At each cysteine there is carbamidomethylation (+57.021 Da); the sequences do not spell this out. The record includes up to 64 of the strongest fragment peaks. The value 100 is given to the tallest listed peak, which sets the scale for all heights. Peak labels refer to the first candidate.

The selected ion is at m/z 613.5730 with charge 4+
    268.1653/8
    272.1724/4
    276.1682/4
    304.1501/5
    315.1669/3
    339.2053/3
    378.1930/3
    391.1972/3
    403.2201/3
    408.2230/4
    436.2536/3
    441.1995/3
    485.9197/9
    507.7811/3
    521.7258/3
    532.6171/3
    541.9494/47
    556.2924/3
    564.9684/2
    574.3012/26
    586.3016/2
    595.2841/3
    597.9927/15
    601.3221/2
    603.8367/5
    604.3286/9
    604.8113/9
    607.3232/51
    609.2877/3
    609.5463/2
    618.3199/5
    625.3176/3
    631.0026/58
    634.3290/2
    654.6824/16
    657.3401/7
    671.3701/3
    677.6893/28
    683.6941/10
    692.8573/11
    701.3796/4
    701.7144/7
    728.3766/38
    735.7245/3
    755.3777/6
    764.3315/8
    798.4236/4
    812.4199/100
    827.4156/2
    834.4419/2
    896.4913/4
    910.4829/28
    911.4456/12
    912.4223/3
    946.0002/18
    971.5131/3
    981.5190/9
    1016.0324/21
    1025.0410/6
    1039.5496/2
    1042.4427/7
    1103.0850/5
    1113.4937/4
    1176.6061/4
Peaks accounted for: 304.15 y3 +GVE, 403.22 y4 +V, 1039.55 b10, 1176.61 b11 +H, 657.34 b12++ +H, 692.86 b13++ +A, 728.38 b14++ +A, 485.92 b14+++, 812.42 b16++ +PA, 541.95 b16+++, 574.30 b17+++ +P, 910.48 b18++ +V, 607.32 b18+++, 946.00 b19++ +A, 631.00 b19+++, 981.52 b20++ +A, 654.68 b20+++, 1025.04 b21++ +S, 683.69 b21+++, 1103.09 b23++ +VG, 735.72 b23+++, 1016.03 b21-H2O++, 268.17 internal-APV, 315.17 internal-ASVG, 339.21 internal-APVA, 436.25 internal-PAPVA
Best hit: RGQGPETTIVHHAAPAPVAASVGVE (high, 99%)
Chemical formula: C106H171N33O34 | Monoisotopic mass: 2450.2666 Da | Precursor error: -1.5 ppm | Precursor neutral mass: 2450.263 Da | Termini: one end was not made by the enzyme | Order not shown by the fragments: R1-V10, P15-A16, V24-E25

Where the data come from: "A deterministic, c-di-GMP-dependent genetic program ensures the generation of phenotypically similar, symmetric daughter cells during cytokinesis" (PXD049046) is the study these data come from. The sample derives from Myxococcus xanthus. Digested with trypsin. The fragmentation method was HCD, and the measurements were made on Orbitrap Exploris 480.